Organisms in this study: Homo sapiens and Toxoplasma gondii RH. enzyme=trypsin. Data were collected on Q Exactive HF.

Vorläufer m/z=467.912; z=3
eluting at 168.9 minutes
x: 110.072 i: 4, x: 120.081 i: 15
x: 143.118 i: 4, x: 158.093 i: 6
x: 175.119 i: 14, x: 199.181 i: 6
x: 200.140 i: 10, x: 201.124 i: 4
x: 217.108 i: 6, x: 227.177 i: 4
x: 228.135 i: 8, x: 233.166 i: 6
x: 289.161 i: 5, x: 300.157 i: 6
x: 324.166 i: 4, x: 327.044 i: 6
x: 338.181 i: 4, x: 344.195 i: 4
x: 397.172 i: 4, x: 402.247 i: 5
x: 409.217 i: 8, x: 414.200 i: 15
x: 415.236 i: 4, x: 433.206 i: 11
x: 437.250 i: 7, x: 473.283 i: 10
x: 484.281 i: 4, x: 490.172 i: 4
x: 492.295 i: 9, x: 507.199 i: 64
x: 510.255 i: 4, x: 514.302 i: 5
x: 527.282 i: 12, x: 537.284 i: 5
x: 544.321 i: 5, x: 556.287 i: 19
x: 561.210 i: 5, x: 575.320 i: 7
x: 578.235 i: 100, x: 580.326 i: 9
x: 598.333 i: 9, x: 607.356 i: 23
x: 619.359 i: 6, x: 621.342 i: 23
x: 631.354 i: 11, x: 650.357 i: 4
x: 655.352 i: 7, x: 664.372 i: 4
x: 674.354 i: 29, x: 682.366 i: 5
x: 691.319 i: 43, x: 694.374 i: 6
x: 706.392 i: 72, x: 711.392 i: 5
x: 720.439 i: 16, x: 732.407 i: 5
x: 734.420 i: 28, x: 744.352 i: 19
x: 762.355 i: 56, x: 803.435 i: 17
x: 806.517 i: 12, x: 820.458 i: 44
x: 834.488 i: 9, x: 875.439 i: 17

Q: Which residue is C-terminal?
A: Arginine, R.

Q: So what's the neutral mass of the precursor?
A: The m/z less the proton mass (1.00728), all multiplied by 3, is 1400.714 Da.

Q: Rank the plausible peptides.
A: NIGEIIALAGC(cam)DR
Match confidence: 99%

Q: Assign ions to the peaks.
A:
* 158.093 = y1-NH3
* 175.119 = y1
* 199.181 = internal II-CO
* 200.140 = a2
* 227.177 = internal II
* 228.135 = b2
* 300.157 = internal IGE
* 397.172 = b4-NH3
* 414.200 = b4
* 490.172 = y4-NH3
* 507.199 = y4
* 510.255 = b5-NH3
* 527.282 = b5
* 561.210 = y5-NH3
* 578.235 = y5
* 691.319 = y6
* 694.374 = b7-NH3
* 744.352 = y7-H2O
* 762.355 = y7
* 875.439 = y8

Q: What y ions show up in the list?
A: y1, y4, y5, y6, y7 and y8.

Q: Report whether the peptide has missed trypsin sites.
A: None were missed.

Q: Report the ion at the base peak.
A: m/z: 578.235 | Ion: y5 | Description: the last 5 residues (AGCDR), charge 1+